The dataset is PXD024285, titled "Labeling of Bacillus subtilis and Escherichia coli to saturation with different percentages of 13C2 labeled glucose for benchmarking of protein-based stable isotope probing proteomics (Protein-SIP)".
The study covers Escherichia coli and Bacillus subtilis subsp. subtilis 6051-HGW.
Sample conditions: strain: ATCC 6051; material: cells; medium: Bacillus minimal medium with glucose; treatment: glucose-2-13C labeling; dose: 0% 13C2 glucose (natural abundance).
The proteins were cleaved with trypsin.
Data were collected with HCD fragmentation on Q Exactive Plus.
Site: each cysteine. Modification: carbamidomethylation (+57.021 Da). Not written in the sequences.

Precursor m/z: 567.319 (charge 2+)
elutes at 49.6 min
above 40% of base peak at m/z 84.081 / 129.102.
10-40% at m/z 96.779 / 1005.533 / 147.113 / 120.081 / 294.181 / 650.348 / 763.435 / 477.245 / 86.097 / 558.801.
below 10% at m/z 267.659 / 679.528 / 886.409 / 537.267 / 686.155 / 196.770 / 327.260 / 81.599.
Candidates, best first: {"KNQLINEFK": "99%"}
Modified residues: none
Formula: C51H84N14O15
Calculated monoisotopic mass: 1132.6241 Da
Share of listed intensity explained: 74%
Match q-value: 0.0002
Residues the ladder does not order: N2-Q3, N6-E7
Peak labels:
- 147.113: y1 +K
- 294.181: y2 +F
- 537.267: y4 +NE
- 650.348: y5 +I
- 763.435: y6 +L
- 1005.533: y8 +NQ
- 129.102: y1-H2O
- 558.801: p-NH3²⁺
- 84.081: Imm-K-NH3
- 86.097: Imm-L/I
- 120.081: Imm-F